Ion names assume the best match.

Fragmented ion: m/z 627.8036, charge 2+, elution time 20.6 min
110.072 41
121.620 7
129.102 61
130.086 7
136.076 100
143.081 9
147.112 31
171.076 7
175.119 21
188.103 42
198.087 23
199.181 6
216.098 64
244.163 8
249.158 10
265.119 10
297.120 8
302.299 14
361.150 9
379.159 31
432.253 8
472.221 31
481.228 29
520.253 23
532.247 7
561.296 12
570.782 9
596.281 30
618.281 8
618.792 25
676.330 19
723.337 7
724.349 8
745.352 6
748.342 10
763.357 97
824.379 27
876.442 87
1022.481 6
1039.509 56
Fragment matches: y1 +K (147.112), y3 +ER (432.253), y4 +E (561.296), y5 +D (676.330), y6 +S (763.357), y7 +L (876.442), y8 +Y (1039.509), y8^2 (520.253), y9^2 +T (570.782), b2 +NT (216.098), b3 +Y (379.159), y1-H2O (129.102), y1-NH3 (130.086), y6-H2O (745.352), y8-NH3 (1022.481), b2-H2O (198.087), b3-H2O (361.150), a2 (188.103), p-H2O^2 (618.792), int. TY (265.119), imm(Y) (136.076)
Peptide call: NTYLSDEERK
Conf.: high, 99%
Intensity explained: 72%
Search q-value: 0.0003
Precursor neutral mass: 1253.593 Da
Stretches of unproven order: E8-R9

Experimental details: Proteins were subjected to digestion with trypsin.